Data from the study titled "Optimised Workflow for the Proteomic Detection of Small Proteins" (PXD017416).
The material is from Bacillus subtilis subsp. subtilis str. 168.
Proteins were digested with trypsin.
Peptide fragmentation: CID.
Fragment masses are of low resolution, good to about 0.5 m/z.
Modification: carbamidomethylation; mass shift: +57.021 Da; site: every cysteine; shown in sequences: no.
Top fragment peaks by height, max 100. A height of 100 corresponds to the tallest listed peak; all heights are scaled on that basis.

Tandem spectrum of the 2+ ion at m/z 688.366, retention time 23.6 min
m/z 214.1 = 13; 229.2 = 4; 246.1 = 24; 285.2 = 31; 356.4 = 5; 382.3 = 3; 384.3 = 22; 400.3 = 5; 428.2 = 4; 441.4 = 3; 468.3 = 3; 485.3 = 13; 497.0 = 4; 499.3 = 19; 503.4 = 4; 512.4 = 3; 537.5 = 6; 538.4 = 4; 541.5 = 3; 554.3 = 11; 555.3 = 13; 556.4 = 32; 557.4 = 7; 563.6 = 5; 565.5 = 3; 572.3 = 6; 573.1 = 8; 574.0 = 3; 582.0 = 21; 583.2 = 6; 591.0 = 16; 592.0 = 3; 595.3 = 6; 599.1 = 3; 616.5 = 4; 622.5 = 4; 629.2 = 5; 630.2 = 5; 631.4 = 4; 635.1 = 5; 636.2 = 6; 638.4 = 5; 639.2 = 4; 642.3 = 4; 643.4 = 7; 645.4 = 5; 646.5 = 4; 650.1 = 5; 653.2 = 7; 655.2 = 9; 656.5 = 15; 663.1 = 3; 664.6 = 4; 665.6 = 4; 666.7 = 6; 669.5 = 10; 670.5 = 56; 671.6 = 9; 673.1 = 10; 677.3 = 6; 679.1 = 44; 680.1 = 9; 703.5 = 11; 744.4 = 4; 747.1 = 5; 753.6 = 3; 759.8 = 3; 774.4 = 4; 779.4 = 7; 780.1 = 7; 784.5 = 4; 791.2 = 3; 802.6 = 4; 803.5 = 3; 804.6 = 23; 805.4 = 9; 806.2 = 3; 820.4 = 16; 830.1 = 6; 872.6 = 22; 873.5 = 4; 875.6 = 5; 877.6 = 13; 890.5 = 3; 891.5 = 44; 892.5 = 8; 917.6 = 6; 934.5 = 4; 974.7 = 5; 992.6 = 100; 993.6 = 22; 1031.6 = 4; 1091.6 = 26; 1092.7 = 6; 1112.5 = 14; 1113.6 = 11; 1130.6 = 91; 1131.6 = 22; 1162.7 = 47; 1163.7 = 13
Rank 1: NVAVTSTM(+15.99)GPGVKV
Reliability: very strong, 99%
Could also be: nothing close
Mods: oxidation on M8
Monoisotopic mass: 1374.7177 Da
Matched intensity: 63%
Bonds covered: 10 of 13
Taxon: Bacillus subtilis
Neutral mass: 1374.717 Da
Specificity: one end was not made by the enzyme
Residues the ladder does not order: N1-V2, P10-G11, K13-V14
Fragment ions:
ion	m/z
y(2) +KV	246.1
y(5) +PGV	499.3
y(6) +G	556.4
y(7) +M(+15.99)	703.5
y(8) +T	804.6
y(9) +S	891.5
y(10) +T	992.6
y(11) +V	1091.6
y(12) +A	1162.7
y(12)^2	582.0
b(2) +NV	214.1
b(3) +A	285.2
b(5) +VT	485.3
b(6) +S	572.3
b(8) +TM(+15.99)	820.4
b(11) +GPG	1031.6
b(12) +V	1130.6
y(2)-NH3	229.2
b(5)-NH3	468.3
b(6)-H2O	554.3
b(6)-NH3	555.3
b(12)-H2O	1112.5
a(4)	356.4
a(7)	645.4
b(4) or y(4)-H2O	384.3
precursor-H2O^2	679.1
y(6) isotope	557.4
y(8) isotope	805.4
y(9) isotope	892.5
y(10) isotope	993.6
y(11) isotope	1092.7
b(12)-H2O isotope	1113.6
b(12) isotope	1131.6
y(12) isotope	1163.7